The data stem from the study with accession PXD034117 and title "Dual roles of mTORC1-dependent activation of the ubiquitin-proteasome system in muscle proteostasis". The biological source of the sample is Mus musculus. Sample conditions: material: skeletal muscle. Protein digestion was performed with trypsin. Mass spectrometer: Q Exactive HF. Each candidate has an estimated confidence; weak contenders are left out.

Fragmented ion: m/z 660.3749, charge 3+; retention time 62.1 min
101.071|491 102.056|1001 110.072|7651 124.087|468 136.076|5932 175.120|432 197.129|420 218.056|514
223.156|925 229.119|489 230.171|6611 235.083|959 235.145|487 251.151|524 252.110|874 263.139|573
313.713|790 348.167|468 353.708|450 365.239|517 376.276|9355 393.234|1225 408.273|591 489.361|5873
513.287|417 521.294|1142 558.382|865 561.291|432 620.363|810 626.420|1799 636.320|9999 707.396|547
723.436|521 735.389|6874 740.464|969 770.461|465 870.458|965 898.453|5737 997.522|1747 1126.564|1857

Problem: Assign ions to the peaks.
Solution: 376.276 (y1) | 489.361 (y2) | 626.420 (y3) | 313.713 (y3++) | 740.464 (y4) | 393.234 (b1) | 521.294 (b2) | 636.320 (b3) | 735.389 (b4) | 898.453 (b5) | 997.522 (b6) | 1126.564 (b7) | 723.436 (y4-NH3) | 365.239 (a1) | 707.396 (a4) | 870.458 (a5) | 223.156 (int. HI-CO) | 229.119 (int. VE) | 235.145 (int. VY-CO) | 251.151 (int. HI) | 252.110 (int. NH) | 263.139 (int. VY) | 101.071 (Imm-Q) | 102.056 (Imm-E) | 110.072 (Imm-H) | 136.076 (Imm-Y) | 230.171 (tag ion)

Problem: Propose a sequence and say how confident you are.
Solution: [TMT6plex]-YQDVYVELNHIK[TMT6plex], secure, 99%

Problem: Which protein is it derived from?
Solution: TRIO and F-actin-binding protein (Triobp, Q99KW3), residues 1970 to 1981.

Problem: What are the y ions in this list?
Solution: y1, y2, y3 and y4.

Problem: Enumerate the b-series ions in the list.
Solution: b1, b2, b3, b4, b5, b6 and b7.